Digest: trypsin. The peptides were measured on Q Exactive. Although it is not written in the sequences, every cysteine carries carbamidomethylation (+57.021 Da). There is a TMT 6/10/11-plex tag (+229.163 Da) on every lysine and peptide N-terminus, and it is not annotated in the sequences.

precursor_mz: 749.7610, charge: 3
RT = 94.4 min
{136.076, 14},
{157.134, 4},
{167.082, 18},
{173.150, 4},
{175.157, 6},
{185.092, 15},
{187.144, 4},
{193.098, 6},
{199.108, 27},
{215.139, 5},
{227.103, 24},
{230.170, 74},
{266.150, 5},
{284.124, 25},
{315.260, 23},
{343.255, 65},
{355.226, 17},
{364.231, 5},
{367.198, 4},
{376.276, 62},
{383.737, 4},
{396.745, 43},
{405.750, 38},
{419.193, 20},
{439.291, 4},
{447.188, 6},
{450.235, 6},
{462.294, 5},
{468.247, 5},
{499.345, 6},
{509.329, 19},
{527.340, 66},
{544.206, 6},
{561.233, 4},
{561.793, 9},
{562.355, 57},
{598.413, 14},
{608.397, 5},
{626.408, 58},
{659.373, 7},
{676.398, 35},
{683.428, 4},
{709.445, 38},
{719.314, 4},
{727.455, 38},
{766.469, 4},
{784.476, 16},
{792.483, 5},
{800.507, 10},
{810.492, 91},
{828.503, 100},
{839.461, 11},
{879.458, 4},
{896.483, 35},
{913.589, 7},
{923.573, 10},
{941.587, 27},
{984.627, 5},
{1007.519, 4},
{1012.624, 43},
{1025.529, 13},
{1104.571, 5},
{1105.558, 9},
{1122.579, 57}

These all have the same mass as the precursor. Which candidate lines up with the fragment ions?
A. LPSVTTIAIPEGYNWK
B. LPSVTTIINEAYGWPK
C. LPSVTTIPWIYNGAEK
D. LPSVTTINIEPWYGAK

A, i.e. LPSVTTIAIPEGYNWK. Looking at matched b and y ions, we get 15 for A, 7 for B, 7 for C and 7 for D.

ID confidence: 99%
Peak assignments:
- Y immonium, 136.076
- int(PS-H2O), 167.082
- int(PS), 185.092
- int(TI-CO), 187.144
- int(PE-CO), 199.108
- int(TI), 215.139
- int(PE), 227.103
- tag ion, 230.170
- int(PEG), 284.124
- a1, 315.260
- b1, 343.255
- y1, 376.276
- int(PEGY), 447.188
- a3, 499.345
- b3-H2O, 509.329
- b3, 527.340
- int(PEGYN), 561.233
- y7++, 561.793
- y2, 562.355
- a4, 598.413
- b4-H2O, 608.397
- b4, 626.408
- y3-NH3, 659.373
- y3, 676.398
- b5-H2O, 709.445
- b5, 727.455
- a6, 800.507
- b6-H2O, 810.492
- b6, 828.503
- y4, 839.461
- y5-NH3, 879.458
- y5, 896.483
- a7, 913.589
- b7-H2O, 923.573
- b7, 941.587
- a8, 984.627
- y6-H2O, 1007.519
- b8, 1012.624
- y6, 1025.529
- y7-H2O, 1104.571
- y7-NH3, 1105.558
- y7, 1122.579